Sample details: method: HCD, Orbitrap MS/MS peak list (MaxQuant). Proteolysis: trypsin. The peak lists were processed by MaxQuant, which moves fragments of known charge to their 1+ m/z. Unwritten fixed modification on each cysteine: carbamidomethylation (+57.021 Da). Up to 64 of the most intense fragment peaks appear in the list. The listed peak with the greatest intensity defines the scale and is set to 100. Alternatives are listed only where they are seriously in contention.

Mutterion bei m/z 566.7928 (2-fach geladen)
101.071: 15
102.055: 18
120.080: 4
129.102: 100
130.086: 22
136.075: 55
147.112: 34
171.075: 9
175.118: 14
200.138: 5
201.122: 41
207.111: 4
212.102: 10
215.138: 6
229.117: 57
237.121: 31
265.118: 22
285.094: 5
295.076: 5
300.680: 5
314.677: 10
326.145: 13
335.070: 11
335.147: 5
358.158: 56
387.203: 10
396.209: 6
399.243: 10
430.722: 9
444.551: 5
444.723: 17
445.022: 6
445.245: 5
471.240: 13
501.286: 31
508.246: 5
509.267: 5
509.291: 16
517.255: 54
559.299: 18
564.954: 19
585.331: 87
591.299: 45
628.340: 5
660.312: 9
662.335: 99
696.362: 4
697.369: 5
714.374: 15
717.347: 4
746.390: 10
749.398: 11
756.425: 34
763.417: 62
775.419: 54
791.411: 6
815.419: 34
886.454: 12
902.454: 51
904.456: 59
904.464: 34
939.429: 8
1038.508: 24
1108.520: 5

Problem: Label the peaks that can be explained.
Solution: y1 +R = 175.118 | y2 +C = 335.147 | y5 +AGK = 591.299 | y6 +A = 662.335 | y7 +I = 775.419 | y8 +E = 904.464 | y9(2+) +E = 517.255 | b2 +VE = 229.117 | b3 +E = 358.158 | b4 +I = 471.240 | y8-H2O = 886.454 | y9-H2O(2+) = 508.246 | a2 = 201.122 | imm. E = 102.055

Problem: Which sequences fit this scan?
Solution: VEEIAAGKCR
Reliability: confident

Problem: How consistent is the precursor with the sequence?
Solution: A theoretical m/z of 566.7926 puts the error at +0.4 ppm.

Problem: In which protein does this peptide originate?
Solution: Large ribosomal subunit protein eL20 (Rpl18a, P62717, Mus musculus), residues 129 to 138.